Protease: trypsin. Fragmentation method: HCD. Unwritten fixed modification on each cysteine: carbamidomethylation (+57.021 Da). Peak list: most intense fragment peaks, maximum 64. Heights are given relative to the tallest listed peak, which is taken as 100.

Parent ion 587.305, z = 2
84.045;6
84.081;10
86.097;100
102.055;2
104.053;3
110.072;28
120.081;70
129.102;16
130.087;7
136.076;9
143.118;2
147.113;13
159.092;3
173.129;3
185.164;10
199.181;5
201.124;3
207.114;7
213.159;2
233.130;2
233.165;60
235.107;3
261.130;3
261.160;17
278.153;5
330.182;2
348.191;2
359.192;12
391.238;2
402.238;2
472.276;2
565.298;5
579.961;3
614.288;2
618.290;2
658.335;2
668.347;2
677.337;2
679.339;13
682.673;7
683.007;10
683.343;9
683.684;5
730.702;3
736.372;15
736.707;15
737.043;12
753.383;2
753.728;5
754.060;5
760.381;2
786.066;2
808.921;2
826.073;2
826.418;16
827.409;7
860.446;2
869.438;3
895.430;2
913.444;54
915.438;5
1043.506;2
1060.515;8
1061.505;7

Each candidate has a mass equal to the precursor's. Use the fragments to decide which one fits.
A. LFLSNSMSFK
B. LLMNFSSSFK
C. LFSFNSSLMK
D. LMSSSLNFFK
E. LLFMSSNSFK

Choose C, LFSFNSSLMK. Series b and y, matched ions: 4 for A, 2 for B, 10 for C, 2 for D and 3 for E.

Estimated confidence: 0.99
Interpreted peaks: 84.08 -> immonium K-NH3; 86.10 -> immonium L/I; 104.05 -> immonium M; 120.08 -> immonium F; 129.10 -> y1-H2O; 130.09 -> y1-NH3; 147.11 -> y1; 173.13 -> int SL-CO; 201.12 -> int SL; 207.11 -> int FS-CO; 233.17 -> a2; 235.11 -> int FS; 261.13 -> y2-NH3; 261.16 -> b2; 278.15 -> y2; 330.18 -> b3-H2O; 348.19 -> b3; 391.24 -> y3; 565.30 -> y5; 679.34 -> y6; 826.42 -> y7; 895.43 -> y8-H2O; 913.44 -> y8; 1060.52 -> y9